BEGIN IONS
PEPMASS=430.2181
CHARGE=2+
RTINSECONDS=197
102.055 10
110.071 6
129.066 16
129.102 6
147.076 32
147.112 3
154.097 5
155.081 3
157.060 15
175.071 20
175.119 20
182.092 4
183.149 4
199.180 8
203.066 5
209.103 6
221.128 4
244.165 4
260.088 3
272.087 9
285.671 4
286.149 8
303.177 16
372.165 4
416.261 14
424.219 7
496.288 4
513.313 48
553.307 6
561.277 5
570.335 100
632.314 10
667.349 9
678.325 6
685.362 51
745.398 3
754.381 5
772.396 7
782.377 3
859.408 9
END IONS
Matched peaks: 175.119 [y1 +R], 303.177 [y2 +Q], 416.261 [y3 +I], 513.313 [y4 +P], 570.335 [y5 +G], 285.671 [y5 2+], 685.362 [y6 +D], 772.396 [y7 +S], 175.071 [b2 +SS], 286.149 [y2-NH3], 496.288 [y4-NH3], 553.307 [y5-NH3], 667.349 [y6-H2O], 754.381 [y7-H2O], 157.060 [b2-H2O], 272.087 [b3-H2O], 147.076 [a2], 155.081 [int. GP], 203.066 [int. SD], 260.088 [int. SDG]
Possible identities:
  SSDGPIQR (confidence 99%)
Modified residues: none | Molecular formula: C34H58N12O14 | Precursor error: +2.4 ppm | Bonds covered: 7 of 7 | Precursor neutral mass: 858.422 Da

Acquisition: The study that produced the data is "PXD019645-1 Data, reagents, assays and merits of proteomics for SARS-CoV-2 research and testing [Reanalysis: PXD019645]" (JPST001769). Digest: trypsin. The experiment used Orbitrap Fusion Lumos as its mass spectrometer.